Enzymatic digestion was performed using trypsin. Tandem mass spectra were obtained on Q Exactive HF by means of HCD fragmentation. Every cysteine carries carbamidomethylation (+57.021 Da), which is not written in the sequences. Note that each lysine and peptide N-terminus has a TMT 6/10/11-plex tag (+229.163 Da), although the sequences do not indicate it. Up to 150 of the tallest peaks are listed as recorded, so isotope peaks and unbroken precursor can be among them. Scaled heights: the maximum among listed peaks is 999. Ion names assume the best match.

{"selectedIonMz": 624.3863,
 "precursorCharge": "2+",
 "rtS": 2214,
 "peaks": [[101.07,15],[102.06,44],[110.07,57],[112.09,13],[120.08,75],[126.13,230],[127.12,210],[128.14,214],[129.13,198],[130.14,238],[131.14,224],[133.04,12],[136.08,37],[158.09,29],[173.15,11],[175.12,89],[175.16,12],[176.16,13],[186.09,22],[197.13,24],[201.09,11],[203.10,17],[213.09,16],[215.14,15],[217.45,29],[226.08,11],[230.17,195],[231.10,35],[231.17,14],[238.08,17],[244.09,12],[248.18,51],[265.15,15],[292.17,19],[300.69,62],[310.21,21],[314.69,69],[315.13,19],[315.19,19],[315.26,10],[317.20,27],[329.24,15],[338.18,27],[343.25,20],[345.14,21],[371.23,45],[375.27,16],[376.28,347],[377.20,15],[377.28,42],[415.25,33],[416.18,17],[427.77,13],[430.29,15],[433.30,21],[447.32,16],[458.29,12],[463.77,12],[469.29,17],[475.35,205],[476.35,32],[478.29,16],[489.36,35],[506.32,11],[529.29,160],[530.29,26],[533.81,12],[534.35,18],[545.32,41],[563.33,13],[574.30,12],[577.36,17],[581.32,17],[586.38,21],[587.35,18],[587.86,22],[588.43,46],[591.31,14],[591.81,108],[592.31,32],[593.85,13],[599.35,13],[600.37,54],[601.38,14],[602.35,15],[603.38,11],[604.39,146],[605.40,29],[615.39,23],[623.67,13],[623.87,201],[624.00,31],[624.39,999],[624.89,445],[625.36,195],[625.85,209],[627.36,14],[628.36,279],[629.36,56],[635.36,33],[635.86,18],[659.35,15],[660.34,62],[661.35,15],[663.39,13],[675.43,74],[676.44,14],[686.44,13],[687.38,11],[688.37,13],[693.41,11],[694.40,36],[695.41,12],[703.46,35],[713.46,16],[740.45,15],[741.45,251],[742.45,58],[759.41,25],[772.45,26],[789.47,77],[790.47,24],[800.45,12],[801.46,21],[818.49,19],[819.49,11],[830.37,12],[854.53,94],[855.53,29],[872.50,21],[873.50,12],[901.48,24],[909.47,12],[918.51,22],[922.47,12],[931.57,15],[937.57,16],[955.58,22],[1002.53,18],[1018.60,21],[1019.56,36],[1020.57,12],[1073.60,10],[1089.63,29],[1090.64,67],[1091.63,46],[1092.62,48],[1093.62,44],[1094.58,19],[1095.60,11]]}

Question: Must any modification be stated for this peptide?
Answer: No modifications to list.

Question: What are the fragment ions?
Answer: 376.28 y1 | 489.36 y2 | 588.43 y3 | 703.46 y4 | 818.49 y5 | 931.57 y6 | 317.20 b1 | 430.29 b2 | 545.32 b3 | 660.34 b4 | 759.41 b5 | 872.50 b6 | 686.44 y4-NH3 | 801.46 y5-NH3 | 615.39 prec-H2O++ | 624.39 prec++ | 230.17 cleaved tag | 126.13 tag reporter | 127.12 tag reporter | 128.14 tag reporter | 129.13 tag reporter | 130.14 tag reporter | 131.14 tag reporter | 231.17 cleaved tag 13C | 377.28 y1 13C | 624.89 prec++ 13C | 661.35 b4 13C | 819.49 y5 13C | 873.50 b6 13C

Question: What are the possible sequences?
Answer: SIDDVIK (prob. 98%)